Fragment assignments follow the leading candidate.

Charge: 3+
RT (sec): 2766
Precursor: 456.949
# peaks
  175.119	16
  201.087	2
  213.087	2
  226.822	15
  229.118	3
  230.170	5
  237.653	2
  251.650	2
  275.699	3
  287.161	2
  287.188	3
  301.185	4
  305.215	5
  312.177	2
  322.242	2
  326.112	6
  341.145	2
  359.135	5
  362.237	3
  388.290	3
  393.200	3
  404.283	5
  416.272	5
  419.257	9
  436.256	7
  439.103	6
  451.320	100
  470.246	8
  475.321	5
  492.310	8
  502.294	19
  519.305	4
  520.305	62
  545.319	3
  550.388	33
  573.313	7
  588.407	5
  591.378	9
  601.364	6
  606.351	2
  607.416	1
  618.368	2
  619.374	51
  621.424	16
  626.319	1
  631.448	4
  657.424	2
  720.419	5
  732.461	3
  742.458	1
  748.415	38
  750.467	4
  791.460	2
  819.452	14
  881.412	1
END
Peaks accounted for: 201.087 = internal-EA, 229.118 = internal-VE, 275.699 = y_2^2+, 305.215 = tag ion, 362.237 = b_1, 419.257 = b_2, 451.320 = y_1, 492.310 = a_3, 502.294 = b_3-H2O, 520.305 = b_3, 550.388 = y_2, 591.378 = a_4, 601.364 = b_4-H2O, 619.374 = b_4, 621.424 = y_3, 720.419 = a_5, 732.461 = y_4-H2O, 748.415 = b_5, 750.467 = y_4, 791.460 = a_6, 819.452 = b_6
Candidate: (tmtpro)-GGTVEAVK(tmtpro)
Conf.: 99%
PTMs: a TMTpro tag on the N-terminus and a TMTpro tag on K8; Formula: C48[13C]14H107N11[15N]4O18; Calculated monoisotopic mass: 1367.8270 Da; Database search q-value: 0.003; Source protein: Putative ATP-binding component of a transport system (yadG, Q6ML88); Residues: 16-23; Species: Bdellovibrio bacteriovorus; Observed mass: 1367.825 Da; Residues the ladder does not order: none

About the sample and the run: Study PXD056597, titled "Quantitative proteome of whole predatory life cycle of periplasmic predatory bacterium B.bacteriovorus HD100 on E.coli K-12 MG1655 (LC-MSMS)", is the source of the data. The origin of the sample is Bdellovibrio bacteriovorus HD100. Experimental condition: strain: HD100 and K-12 MG1655; material: cell pellet; genotype: wild type; medium: Ca/HEPES buffer. The proteins had been digested by trypsin. For these measurements the instrument was Orbitrap Fusion Lumos.